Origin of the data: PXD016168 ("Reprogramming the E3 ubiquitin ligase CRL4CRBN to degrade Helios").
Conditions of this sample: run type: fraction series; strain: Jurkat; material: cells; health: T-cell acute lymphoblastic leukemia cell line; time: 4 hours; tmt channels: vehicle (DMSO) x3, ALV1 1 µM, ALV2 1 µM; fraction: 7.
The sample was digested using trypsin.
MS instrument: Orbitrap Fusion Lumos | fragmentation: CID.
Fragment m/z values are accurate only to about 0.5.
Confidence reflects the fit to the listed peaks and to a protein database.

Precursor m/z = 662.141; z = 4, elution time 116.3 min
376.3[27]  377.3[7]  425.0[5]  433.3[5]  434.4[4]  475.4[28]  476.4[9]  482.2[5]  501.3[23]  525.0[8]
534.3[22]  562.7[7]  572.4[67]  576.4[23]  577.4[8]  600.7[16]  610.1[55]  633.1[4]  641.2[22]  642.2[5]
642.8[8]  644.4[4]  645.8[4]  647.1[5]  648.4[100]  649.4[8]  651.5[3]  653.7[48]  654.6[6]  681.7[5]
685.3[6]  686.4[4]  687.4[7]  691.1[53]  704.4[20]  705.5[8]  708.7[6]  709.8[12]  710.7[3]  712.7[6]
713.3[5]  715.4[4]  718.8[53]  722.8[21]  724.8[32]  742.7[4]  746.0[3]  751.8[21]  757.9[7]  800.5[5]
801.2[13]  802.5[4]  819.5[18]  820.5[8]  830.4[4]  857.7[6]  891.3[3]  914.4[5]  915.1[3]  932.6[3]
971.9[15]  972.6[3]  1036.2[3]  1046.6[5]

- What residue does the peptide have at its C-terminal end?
  K = lysine.

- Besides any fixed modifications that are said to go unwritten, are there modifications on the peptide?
  Yes, the peptide has a TMT 6/10/11-plex tag on the N-terminus, a TMT 6/10/11-plex tag on K3 and a TMT 6/10/11-plex tag on K17.

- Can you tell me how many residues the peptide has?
  A total of 17 residues.

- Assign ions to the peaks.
  376.3 = y1+; 377.3 = y1+ iso1; 475.4 = y2+; 476.4 = y2+ iso1; 501.3 = b9+++; 534.3 = b10+++; 572.4 = b6++ or b11+++; 576.4 = y3+; 577.4 = y3+ iso1; 610.1 = b12+++; 648.4 = b13+++; 653.7 = b7++; 687.4 = y4-NH3+; 691.1 = b14+++; 704.4 = y4+; 705.5 = y4+ iso1; 722.8 = b8++; 724.8 = b15+++; 800.5 = b10++; 819.5 = y5+; 820.5 = y5+ iso1; 932.6 = y6+; 971.9 = b13++; 1046.6 = y7+

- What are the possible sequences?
  (tmt)-NFK(tmt)PVVYHGVNLDQTVK(tmt)
Match confidence: 99%

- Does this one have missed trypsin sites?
  Zero.

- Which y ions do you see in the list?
  y1, y2, y3, y4, y5, y6 and y7.

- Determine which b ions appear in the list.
  b7, b8, b9, b10, b12, b13, b14 and b15.

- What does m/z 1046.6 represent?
  m/z 1046.6 represents y7+, namely the last 7 residues (NLDQTVK), charge 1+.